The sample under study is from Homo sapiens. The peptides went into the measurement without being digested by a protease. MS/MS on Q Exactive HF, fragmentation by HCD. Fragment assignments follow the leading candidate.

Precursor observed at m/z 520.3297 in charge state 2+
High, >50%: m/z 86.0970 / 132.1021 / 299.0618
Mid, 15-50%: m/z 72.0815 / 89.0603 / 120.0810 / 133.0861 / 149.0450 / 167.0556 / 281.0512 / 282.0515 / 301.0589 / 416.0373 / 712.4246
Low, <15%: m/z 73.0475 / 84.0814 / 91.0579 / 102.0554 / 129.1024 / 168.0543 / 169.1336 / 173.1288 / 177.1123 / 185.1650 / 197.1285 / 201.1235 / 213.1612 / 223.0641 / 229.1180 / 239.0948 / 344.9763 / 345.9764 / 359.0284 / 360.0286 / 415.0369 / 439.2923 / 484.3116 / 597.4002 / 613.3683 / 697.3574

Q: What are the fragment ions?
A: y1 +L at 132.10; b4 at 484.31; b5 +L at 597.40; b6 +D at 712.42; y2-H2O at 213.16; immonium V at 72.08; immonium K-NH3 at 84.08; immonium L/I at 86.10; immonium E at 102.06

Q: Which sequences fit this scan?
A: KELILDPVL, good, 90%